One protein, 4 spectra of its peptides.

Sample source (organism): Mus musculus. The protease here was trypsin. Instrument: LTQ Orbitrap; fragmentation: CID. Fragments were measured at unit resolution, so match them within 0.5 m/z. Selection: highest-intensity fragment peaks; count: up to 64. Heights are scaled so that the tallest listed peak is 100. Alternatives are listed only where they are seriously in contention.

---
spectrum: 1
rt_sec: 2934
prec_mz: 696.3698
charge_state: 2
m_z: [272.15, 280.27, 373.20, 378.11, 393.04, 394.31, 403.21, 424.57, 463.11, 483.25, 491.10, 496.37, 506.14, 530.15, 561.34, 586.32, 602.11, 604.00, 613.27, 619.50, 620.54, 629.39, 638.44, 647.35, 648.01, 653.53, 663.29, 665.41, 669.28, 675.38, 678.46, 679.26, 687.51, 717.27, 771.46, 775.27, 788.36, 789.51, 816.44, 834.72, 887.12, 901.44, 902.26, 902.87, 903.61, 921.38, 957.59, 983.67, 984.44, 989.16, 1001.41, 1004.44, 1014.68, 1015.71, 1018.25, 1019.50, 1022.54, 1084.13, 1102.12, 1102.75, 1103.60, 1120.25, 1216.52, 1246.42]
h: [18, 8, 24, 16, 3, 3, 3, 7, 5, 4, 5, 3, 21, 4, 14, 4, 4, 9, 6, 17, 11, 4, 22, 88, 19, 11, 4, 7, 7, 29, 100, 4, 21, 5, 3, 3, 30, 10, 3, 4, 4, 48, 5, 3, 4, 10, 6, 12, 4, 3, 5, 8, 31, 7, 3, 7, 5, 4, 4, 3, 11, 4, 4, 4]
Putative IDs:
  S[+79.9663]PILLINTSTPR, probability 0.99
Assigned peaks:
647.35  prec-H3PO4 2+
901.44  y8
1014.68  y9
788.36  y7
675.38  y6
373.20  y3
687.51  prec-H2O 2+
272.15  y2
619.50  b6-H3PO4
378.11  b3
561.34  y5
1103.60  b10-NH3
921.38  b9-H3PO4
789.51  y7 isotope
604.00  y11-H2O 2+
280.27  b3-H3PO4
1015.71  y9 isotope
1019.50  b9
1001.41  b9-H2O
717.27  b6
1022.54  b10-H3PO4
491.10  b4
463.11  a4
902.26  y8 isotope
586.32  b5-H2O
771.46  y7-NH3

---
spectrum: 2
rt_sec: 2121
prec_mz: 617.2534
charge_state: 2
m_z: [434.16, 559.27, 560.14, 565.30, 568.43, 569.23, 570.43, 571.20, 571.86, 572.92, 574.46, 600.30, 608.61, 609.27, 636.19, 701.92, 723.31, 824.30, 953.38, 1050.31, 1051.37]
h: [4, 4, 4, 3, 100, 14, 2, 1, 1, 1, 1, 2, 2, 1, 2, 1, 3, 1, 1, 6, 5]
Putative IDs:
  IS[+79.9663]ETSAMC[+57.0215]VR, probability 0.98
Assigned peaks:
568.43  prec-H3PO4 2+
434.16  y3
565.30  y4
723.31  y6
571.20  b6-H3PO4

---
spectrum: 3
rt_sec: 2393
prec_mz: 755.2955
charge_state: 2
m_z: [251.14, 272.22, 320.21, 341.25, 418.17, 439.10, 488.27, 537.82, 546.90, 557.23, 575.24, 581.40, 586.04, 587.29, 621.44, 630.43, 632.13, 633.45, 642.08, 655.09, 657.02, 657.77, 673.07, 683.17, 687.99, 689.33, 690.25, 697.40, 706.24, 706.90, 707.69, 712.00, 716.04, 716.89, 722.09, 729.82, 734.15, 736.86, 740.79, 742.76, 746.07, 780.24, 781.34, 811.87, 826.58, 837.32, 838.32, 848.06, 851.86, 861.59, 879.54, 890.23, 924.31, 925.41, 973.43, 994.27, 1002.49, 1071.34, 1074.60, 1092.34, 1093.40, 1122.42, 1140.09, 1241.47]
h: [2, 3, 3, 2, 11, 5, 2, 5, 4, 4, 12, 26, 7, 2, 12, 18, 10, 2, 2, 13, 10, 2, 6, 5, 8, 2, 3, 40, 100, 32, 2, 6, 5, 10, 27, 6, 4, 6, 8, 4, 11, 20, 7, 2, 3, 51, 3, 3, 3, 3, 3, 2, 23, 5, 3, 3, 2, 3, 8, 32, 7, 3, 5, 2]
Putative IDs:
  SYS[+79.9663]PASGPPFS[+79.9663]PR, probability 0.99
Assigned peaks:
706.24  prec-H3PO4 2+
837.32  y7
1092.34  y10
581.40  y11-H3PO4 2+
924.31  y8 or b9
780.24  y6
630.43  y11 2+
655.09  b6-H2O
621.44  y11-H2O 2+
575.24  b6-H3PO4
418.17  b3
746.07  prec-H2O 2+
632.13  b7-H3PO4
781.34  y6 isotope
1093.40  y10 isotope
673.07  b6
683.17  y5
439.10  y3
1071.34  b10
838.32  y7 isotope
272.22  y2
320.21  b3-H3PO4
994.27  y10-H3PO4
973.43  b10-H3PO4
1241.47  y11-H2O
341.25  y3-H3PO4
251.14  b2

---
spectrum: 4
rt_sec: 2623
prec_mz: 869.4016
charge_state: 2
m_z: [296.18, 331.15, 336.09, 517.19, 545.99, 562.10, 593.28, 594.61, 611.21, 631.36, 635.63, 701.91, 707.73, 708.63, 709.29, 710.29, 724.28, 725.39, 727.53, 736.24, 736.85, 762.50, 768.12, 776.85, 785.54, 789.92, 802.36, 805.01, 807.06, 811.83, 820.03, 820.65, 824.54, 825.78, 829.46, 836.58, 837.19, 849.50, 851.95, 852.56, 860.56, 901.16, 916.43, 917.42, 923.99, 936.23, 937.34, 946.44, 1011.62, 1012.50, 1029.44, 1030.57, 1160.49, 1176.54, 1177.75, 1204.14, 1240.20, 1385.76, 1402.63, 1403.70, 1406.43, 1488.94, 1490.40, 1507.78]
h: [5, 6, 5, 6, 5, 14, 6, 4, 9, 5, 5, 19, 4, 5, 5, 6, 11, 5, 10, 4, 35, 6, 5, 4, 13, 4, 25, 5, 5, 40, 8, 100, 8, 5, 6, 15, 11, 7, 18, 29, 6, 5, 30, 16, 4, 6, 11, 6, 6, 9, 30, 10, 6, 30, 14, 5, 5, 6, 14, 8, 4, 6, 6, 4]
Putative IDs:
  APS[+79.9663]PEFLNGNNSVVGR, probability 0.99
Assigned peaks:
820.65  prec-H3PO4 2+
736.85  y14-H3PO4 2+
1029.44  y10
1176.54  y11
916.43  y9
802.36  y8
701.91  y13 2+
917.42  y9 isotope
562.10  b5
1402.63  y13
785.54  y14 2+
724.28  b7-H3PO4
1030.57  y10 isotope
1012.50  y10-NH3
611.21  b6-H3PO4
1403.70  y13 isotope
331.15  y3
1011.62  y10-H2O
517.19  y5
936.23  b8
709.29  b6
336.09  b3
631.36  y6
725.39  b7-H3PO4 isotope

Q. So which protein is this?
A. Synaptonemal complex protein 2 (Sycp2, Q9CUU3).

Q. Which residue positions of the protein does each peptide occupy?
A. SPILLINTSTPR (487-498), APSPEFLNGNNSVVGR (1122-1137), ISETSAMCVR (1143-1152), SYSPASGPPFSPR (1154-1166).

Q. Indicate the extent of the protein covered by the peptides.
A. 51 of 1500 residues; coverage 3%.